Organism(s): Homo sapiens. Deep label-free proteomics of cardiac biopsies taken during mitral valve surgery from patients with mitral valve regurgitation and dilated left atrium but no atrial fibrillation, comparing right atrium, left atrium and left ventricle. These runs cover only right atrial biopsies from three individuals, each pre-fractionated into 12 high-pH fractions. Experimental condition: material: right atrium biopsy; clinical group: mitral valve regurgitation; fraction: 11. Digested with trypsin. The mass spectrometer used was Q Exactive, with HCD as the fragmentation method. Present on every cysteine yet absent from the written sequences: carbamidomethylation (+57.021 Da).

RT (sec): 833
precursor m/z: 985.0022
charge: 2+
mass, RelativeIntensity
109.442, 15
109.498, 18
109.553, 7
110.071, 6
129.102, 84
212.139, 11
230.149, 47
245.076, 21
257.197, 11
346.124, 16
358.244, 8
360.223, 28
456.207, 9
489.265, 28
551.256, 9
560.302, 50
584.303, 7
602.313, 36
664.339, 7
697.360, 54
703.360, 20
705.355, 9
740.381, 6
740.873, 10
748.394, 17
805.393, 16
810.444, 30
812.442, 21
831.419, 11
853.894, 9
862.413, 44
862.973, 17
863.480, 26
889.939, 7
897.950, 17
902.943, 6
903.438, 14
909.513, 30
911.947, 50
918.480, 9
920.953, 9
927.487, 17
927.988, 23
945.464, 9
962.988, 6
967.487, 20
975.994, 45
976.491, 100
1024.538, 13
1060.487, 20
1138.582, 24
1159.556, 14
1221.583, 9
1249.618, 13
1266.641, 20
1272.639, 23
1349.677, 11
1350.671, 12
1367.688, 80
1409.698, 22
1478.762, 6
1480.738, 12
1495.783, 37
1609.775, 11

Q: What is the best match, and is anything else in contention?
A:
* DETKKTQNDVLHAENVK (prob. 99%)

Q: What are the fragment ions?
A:
m/z 360.22: y3
m/z 489.27: y4
m/z 560.30: y5
m/z 697.36: y6
m/z 810.44: y7
m/z 909.51: y8
m/z 1024.54: y9
m/z 1138.58: y10
m/z 1266.64: y11
m/z 1367.69: y12
m/z 1495.78: y13
m/z 748.39: y13^2
m/z 812.44: y14^2
m/z 862.97: y15^2
m/z 927.49: y16^2
m/z 245.08: b2
m/z 346.12: b3
m/z 602.31: b5
m/z 703.36: b6
m/z 831.42: b7
m/z 945.46: b8
m/z 1060.49: b9
m/z 1159.56: b10
m/z 1272.64: b11
m/z 1409.70: b12
m/z 705.36: b12^2
m/z 1480.74: b13
m/z 740.87: b13^2
m/z 1609.78: b14
m/z 805.39: b14^2
m/z 862.41: b15^2
m/z 911.95: b16^2
m/z 129.10: y1-18
m/z 1249.62: y11-17
m/z 1349.68: y12-18
m/z 1350.67: y12-17
m/z 1478.76: y13-17
m/z 918.48: y16-18^2
m/z 456.21: b4-18
m/z 584.30: b5-18
m/z 853.89: b15-17^2
m/z 902.94: b16-18^2
m/z 903.44: b16-17^2
m/z 975.99: prec-18^2
m/z 976.49: prec-17^2
m/z 212.14: int(TK-18)
m/z 230.15: int(TK)
m/z 257.20: int(KK)
m/z 358.24: int(TKK)
m/z 110.07: imm H
m/z 863.48: y15^2 M+1
m/z 927.99: y16^2 M+1

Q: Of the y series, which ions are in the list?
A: y3, y4, y5, y6, y7, y8, y9, y10, y11, y12, y13, y14, y15 and y16.

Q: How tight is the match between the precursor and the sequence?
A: We calculate m/z 985.0029, so the error is -0.7 ppm.